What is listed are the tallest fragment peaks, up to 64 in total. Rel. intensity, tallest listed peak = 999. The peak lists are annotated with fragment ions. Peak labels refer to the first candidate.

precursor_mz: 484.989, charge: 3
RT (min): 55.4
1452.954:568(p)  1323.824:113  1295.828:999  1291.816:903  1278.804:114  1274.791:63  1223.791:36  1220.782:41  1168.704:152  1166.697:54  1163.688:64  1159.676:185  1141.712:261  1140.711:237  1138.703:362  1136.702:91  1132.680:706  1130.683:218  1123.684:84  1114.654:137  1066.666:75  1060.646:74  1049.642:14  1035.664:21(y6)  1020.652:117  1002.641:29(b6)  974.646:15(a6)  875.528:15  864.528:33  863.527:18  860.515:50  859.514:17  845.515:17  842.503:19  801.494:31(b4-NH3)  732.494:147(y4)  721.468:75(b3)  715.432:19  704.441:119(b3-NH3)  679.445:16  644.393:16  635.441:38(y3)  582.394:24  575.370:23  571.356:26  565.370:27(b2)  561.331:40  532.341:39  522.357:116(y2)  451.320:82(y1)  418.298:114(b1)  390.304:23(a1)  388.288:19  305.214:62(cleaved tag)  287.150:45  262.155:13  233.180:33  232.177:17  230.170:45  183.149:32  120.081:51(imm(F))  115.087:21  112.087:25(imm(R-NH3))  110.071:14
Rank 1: [+304.2071]-IFRPLAK[+304.2071] (fairly high)
Molecular formula: C57[13C]14H119N13[15N]4O14
Calculated monoisotopic mass: 1451.9474 Da
Share of listed intensity explained: 21%
Cleavages seen: 6 of 6
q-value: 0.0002
Protein match: Growth differentiation factor 1 (Cers1, Q1HL14)
Organism: Rattus norvegicus
Precursor neutral mass: 1451.945 Da
Residues the ladder does not order: none

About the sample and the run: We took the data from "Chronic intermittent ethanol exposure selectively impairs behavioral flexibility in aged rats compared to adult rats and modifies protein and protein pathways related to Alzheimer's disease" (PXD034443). The material is from Rattus norvegicus. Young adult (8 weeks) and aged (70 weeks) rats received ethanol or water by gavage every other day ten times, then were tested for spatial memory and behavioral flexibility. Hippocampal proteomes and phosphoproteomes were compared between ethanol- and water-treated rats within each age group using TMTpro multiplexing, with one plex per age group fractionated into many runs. Recorded for this sample: material: hippocampus; time: aged (70 weeks old at start); tmt mix: ethanol gavage and water gavage rats; fraction: 7. enzyme=trypsin. Instrument of acquisition: Q Exactive HF.